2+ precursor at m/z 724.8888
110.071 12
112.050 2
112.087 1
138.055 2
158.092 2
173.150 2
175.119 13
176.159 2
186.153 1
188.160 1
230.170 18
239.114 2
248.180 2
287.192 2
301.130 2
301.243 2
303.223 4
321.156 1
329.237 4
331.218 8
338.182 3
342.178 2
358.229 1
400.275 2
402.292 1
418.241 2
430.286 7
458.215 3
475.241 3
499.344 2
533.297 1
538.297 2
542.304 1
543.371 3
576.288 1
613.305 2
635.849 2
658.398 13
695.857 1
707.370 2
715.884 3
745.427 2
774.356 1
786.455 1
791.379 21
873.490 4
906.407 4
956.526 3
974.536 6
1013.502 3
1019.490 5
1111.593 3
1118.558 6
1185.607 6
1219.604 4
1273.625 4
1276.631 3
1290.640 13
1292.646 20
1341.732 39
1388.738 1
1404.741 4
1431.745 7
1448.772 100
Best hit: (tmt)-TVIDSQTHYR (99%)
Monoisotopic mass: 1447.7622 Da; Bonds covered: 9 of 9; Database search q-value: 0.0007; Protein's organism: Homo sapiens; Neutral mass: 1447.763 Da; Order not fixed by the main ion series: none
What each peak is: y1 = 175.119 | y2 = 338.182 | y3 = 475.241 | y4 = 576.288 | y6 = 791.379 | y7 = 906.407 | y8 = 1019.490 | y9 = 1118.558 | b1 = 331.218 | b2 = 430.286 | b3 = 543.371 | b4 = 658.398 | b5 = 745.427 | b6 = 873.490 | b7 = 974.536 | b8 = 1111.593 | y1-NH3 = 158.092 | y2-NH3 = 321.156 | y3-NH3 = 458.215 | y6-NH3 = 774.356 | b7-H2O = 956.526 | a1 = 303.223 | a2 = 402.292 | precursor-H2O^2 = 715.884 | precursor = 1448.772 | imm(H) = 110.071 | imm(R-NH3) = 112.087 | cleaved tag = 230.170

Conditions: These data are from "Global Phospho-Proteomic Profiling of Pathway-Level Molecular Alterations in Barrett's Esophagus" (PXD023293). Sample source (organism): Homo sapiens. Sample conditions: material: esophageal biopsy; multiplexed: Barrett's esophagus, paired adjacent normal and non-Barrett's control biopsies. Cleavage enzyme: trypsin. What were the spectra measured on? Q Exactive HF-X. Note that fragments of known charge are reported as if singly charged.